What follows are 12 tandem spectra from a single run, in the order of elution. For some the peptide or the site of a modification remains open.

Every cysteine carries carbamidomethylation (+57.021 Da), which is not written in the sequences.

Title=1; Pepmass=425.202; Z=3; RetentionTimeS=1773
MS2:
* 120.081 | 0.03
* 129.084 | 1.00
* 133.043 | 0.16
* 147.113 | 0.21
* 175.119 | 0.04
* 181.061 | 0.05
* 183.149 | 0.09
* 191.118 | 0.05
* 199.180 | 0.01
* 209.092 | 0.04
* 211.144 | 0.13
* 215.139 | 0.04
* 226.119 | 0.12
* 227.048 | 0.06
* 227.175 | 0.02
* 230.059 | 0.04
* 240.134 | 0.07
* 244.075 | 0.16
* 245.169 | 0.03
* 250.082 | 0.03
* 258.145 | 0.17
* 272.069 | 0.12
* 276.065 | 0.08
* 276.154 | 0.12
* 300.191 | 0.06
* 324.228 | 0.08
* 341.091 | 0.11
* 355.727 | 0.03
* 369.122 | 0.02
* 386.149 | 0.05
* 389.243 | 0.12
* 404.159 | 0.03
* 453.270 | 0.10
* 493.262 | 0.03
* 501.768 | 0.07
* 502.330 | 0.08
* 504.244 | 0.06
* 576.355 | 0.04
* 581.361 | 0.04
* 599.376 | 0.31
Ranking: unassigned

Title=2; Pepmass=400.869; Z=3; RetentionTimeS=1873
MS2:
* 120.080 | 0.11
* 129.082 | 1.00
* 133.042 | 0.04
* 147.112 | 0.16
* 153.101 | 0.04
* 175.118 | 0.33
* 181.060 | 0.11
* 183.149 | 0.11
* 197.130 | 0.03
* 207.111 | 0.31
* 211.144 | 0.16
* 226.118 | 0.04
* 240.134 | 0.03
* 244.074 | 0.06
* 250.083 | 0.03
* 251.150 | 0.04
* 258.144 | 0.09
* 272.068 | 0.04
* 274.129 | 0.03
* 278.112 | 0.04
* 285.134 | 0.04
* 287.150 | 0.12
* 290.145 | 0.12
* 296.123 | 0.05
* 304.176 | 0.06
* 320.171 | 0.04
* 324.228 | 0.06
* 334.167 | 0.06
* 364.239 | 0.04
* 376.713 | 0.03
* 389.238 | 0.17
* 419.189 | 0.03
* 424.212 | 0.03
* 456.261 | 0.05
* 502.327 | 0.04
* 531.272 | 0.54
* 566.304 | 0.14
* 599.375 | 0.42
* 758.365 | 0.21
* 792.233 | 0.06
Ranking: no confident match

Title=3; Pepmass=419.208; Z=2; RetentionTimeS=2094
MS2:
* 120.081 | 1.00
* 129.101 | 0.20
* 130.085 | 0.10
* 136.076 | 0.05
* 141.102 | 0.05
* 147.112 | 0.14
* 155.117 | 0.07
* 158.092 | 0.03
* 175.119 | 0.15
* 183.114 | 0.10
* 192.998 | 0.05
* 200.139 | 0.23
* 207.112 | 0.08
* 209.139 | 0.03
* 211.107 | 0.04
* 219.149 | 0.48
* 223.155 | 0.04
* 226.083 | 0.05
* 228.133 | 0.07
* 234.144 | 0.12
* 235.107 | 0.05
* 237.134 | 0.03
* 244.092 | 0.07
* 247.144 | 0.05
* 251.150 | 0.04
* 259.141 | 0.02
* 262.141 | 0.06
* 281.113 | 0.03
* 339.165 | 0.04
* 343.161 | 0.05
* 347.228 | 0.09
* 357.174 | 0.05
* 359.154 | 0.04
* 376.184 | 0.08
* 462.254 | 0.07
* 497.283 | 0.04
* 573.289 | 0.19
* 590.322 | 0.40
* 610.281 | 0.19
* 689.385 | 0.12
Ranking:
- NISFNDK (prob. 0.45)
Assignments: 120.081 = imm F; 129.101 = y1-H2O; 130.085 = y1-NH3; 147.112 = y1; 200.139 = a2; 207.112 = internal SF-CO; 211.107 = b2-NH3; 228.133 = b2; 235.107 = internal SF; 262.141 = y2; 359.154 = y3-NH3; 376.184 = y3; 610.281 = y5

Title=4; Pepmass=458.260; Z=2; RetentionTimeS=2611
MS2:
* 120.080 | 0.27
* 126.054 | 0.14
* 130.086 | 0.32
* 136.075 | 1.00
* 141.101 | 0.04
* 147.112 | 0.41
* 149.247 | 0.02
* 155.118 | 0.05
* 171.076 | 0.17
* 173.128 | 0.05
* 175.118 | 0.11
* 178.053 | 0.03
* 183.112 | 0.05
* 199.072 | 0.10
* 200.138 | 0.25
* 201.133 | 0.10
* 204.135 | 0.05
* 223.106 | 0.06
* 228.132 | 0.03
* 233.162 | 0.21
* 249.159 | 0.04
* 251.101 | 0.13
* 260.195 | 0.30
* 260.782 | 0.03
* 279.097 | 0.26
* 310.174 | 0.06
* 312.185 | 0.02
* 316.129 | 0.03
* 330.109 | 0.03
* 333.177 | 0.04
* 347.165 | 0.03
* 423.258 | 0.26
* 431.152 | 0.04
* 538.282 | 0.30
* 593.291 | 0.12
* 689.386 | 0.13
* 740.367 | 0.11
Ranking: unknown

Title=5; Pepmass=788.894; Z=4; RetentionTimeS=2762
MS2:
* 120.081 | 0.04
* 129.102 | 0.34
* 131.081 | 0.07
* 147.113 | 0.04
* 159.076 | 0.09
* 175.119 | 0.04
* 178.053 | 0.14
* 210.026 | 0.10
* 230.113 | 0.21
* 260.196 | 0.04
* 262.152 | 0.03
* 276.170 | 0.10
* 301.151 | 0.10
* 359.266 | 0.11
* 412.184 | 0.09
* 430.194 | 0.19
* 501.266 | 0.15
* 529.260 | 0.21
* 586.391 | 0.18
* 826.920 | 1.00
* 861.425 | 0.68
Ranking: unknown

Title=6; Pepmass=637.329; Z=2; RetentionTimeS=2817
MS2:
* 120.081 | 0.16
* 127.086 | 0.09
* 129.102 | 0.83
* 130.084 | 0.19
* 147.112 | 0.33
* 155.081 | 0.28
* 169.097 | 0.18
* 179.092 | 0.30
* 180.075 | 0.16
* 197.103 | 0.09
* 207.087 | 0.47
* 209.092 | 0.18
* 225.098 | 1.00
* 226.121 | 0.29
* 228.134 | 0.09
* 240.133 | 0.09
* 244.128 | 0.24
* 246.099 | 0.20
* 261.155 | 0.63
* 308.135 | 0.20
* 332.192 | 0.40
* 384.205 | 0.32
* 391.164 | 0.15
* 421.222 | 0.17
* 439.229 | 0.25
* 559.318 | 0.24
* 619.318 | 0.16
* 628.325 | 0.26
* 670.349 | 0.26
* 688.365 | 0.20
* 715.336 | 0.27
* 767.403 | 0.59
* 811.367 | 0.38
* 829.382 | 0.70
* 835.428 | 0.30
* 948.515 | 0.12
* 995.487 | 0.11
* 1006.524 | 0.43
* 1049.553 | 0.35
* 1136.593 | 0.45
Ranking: unidentified

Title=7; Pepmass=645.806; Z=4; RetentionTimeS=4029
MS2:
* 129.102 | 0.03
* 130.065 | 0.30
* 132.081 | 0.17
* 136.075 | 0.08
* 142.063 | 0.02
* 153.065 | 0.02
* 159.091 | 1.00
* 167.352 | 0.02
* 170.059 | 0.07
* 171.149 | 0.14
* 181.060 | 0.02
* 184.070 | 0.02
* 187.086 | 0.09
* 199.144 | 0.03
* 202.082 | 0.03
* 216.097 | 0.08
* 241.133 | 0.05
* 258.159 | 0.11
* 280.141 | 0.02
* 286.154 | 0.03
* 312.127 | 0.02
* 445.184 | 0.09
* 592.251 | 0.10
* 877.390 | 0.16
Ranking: unassigned

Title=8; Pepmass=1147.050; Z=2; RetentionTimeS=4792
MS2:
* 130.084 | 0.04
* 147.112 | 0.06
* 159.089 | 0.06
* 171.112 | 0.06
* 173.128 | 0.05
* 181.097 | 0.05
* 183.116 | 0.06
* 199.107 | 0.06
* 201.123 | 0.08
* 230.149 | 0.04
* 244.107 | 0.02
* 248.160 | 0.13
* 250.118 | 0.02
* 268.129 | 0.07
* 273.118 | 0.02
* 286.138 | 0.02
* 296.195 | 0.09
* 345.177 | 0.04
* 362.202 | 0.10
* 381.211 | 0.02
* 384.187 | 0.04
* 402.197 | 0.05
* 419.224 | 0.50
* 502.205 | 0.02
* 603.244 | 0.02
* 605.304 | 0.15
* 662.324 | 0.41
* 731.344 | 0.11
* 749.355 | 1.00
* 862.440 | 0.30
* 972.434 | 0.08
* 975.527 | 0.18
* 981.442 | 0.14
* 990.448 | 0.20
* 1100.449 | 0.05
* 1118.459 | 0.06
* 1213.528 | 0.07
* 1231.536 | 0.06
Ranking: none found

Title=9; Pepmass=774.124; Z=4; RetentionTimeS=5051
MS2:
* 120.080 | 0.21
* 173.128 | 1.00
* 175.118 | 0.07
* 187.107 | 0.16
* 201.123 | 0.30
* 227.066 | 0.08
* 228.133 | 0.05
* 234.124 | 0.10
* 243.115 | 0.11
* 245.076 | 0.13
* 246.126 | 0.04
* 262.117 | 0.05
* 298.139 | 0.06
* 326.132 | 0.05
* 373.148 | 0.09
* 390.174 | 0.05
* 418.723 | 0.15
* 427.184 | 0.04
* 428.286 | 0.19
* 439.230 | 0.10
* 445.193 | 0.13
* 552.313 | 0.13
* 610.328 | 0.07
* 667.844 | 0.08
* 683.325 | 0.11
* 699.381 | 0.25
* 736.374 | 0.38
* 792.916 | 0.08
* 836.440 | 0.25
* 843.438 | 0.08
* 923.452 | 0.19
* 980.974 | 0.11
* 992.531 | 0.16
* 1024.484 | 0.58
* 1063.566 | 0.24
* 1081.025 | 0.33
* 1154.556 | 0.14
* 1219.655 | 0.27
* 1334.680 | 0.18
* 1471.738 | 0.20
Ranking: no reliable match

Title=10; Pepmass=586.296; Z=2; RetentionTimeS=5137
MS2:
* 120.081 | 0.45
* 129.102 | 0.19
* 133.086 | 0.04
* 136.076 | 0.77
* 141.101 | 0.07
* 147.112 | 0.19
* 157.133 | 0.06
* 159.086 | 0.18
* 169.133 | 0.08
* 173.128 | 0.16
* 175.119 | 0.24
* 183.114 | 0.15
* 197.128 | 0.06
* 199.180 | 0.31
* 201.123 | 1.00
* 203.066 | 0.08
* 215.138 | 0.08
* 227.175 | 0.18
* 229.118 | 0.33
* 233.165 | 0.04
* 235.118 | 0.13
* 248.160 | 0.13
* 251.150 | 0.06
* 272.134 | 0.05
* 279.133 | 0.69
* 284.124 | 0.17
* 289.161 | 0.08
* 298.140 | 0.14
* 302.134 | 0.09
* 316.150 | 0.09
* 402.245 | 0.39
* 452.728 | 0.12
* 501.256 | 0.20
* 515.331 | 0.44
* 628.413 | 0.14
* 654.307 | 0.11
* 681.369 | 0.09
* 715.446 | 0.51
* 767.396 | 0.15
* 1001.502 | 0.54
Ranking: none found

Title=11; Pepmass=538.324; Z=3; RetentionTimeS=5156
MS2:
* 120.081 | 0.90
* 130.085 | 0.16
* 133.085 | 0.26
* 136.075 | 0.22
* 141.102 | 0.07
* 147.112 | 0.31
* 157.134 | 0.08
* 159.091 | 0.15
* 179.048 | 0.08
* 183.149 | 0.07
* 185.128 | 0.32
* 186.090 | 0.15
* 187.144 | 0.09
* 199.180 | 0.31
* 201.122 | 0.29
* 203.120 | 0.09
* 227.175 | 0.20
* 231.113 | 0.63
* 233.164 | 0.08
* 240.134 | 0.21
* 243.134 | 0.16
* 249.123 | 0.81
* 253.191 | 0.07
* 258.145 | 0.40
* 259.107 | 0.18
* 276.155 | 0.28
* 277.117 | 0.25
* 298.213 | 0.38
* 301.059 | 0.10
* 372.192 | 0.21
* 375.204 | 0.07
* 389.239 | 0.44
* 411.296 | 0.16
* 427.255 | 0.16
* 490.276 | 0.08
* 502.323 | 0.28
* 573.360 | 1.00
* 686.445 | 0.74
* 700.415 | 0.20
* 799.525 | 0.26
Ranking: unassigned

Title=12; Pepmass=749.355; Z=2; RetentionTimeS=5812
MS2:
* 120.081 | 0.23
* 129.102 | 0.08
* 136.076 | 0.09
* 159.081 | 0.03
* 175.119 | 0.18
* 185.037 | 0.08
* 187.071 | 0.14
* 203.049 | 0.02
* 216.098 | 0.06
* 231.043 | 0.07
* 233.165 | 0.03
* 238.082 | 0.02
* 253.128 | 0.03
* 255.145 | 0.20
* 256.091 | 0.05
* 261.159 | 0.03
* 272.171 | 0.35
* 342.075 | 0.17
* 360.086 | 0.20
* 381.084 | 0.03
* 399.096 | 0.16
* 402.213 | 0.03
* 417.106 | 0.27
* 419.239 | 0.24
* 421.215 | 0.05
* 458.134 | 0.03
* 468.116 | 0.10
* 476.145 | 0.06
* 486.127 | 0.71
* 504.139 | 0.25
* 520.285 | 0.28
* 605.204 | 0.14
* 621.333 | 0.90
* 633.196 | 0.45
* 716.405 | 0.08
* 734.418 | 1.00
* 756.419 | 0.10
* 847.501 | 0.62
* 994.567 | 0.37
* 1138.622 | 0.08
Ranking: no confident match

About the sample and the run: The specimen is from Mus musculus. Neural stem cells were derived from mouse fetuses of dams treated with Poly I:C (maternal immune stimulation) or saline. Cells were compared as undifferentiated NSCs and after 7 days of differentiation by proteomics and phosphoproteomics, to find protein and phosphorylation changes, notably in MAP proteins. The sample: material: neural stem cell line from fetal forebrain. Enzyme: trypsin. Data were collected on Q Exactive.